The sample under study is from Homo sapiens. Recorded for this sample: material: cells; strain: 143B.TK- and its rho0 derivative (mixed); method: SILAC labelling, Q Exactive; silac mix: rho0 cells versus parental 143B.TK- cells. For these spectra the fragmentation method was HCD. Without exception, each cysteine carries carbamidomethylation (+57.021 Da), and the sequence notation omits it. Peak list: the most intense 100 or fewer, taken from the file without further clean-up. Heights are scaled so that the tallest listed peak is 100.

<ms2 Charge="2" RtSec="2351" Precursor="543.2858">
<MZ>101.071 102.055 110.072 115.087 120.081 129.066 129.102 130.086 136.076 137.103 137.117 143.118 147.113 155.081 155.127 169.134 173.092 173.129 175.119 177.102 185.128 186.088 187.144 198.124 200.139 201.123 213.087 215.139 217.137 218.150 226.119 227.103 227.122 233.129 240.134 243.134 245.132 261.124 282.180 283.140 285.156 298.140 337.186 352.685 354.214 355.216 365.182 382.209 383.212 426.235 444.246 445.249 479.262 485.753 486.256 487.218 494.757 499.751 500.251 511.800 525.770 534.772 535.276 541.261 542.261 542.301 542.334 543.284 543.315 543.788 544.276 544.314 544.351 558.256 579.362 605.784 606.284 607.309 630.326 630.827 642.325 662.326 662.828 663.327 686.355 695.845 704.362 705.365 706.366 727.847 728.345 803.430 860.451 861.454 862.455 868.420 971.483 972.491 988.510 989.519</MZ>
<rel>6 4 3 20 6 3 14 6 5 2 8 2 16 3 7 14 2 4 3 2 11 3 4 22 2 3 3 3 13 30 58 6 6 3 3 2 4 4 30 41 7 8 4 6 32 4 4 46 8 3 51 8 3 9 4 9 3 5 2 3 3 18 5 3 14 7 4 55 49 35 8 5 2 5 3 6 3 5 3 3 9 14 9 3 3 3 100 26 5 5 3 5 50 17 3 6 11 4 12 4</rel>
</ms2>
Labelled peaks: 101.07 immonium Q, 102.06 immonium E, 129.10 y1-18, 130.09 y1-17, 136.08 immonium Y, 147.11 y1, 186.09 int. QG, 198.12 a2, 200.14 y2-18, 201.12 y2-17, 218.15 y2, 226.12 b2, 227.10 int. PE, 227.12 b2 M+1, 233.13 int. PY-28, 261.12 int. PY, 283.14 b3, 285.16 int. QGV, 298.14 int. PEA, 352.69 y6^2, 354.21 a4, 355.22 a4 M+1, 365.18 b4-17, 382.21 b4, 383.21 b4 M+1, 426.24 y4-18, 444.25 y4, 445.25 y4 M+1, 479.26 b5, 485.75 y9-18^2, 486.26 y9-18^2 M+1, 487.22 int. PYPE, 494.76 y9^2, 534.77 parent-17^2, 535.28 parent-17^2 M+1, 543.28 parent^2, 543.79 parent^2 M+1, 558.26 int. PYPEA, 607.31 y5, 642.33 b6, 686.36 y6-18, 704.36 y6, 705.37 y6 M+1, 706.37 y6 M+2, 803.43 y7, 860.45 y8, 861.45 y8 M+1, 862.46 y8 M+2, 868.42 b8, 971.48 y9-17, 972.49 y9-17 M+1, 988.51 y9, 989.52 y9 M+1
Peptide: PQGVPYPEAK (prob. 99%)
Formula: C50H76N12O15 | Precursor mass error: +1.6 ppm | Protein's organism: Homo sapiens | Neutral mass: 1084.557 Da